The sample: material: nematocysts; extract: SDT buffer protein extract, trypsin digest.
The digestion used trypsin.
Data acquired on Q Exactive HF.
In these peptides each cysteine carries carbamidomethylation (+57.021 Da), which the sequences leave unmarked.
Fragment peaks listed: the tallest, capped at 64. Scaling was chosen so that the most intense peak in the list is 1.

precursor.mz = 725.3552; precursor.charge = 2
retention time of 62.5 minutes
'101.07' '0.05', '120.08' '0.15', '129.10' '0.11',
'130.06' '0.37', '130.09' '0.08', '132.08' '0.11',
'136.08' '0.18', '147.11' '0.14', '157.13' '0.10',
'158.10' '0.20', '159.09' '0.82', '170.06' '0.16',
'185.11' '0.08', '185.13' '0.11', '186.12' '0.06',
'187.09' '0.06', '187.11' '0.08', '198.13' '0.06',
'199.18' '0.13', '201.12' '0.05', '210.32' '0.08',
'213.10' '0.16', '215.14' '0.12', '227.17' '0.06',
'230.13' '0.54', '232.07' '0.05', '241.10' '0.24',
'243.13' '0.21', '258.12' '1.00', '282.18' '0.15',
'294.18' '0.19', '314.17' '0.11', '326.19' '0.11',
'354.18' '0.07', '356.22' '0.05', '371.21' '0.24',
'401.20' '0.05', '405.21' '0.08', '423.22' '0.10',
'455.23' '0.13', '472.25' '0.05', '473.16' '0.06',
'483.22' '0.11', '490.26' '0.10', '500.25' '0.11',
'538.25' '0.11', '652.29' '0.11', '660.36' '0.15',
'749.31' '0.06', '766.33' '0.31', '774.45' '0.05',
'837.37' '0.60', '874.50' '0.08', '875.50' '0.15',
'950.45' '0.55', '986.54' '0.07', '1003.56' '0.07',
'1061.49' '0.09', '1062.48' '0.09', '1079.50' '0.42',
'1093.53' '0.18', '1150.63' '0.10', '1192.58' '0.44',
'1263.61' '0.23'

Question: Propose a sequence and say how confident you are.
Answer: {"WALELANNDEFK": "99%"}

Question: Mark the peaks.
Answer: 120.08 is imm. F | 129.10 is y1-H2O | 130.09 is y1-NH3 | 147.11 is y1 | 157.13 is internal AL-CO | 159.09 is imm. W | 185.13 is internal AL | 215.14 is internal LE-CO | 230.13 is a2 | 243.13 is internal LE | 258.12 is b2 | 294.18 is y2 | 314.17 is internal ALE | 356.22 is internal LEL | 371.21 is b3 | 405.21 is y3-H2O | 423.22 is y3 | 472.25 is a4 | 473.16 is internal NNDE | 500.25 is b4 | 538.25 is y4 | 652.29 is y5 | 749.31 is y6-NH3 | 766.33 is y6 | 837.37 is y7 | 950.45 is y8 | 1061.49 is y9-H2O | 1062.48 is y9-NH3 | 1079.50 is y9 | 1192.58 is y10 | 1263.61 is y11

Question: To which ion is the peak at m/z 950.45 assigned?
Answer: m/z 950.45 is y8: the last 8 residues (LANNDEFK), charge 1+.

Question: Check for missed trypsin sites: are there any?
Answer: No, none.

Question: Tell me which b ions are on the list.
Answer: b2, b3 and b4.

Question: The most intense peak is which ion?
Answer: The ion observed at m/z 258.12 is b2. It represents the first 2 residues (WA), charge 1+.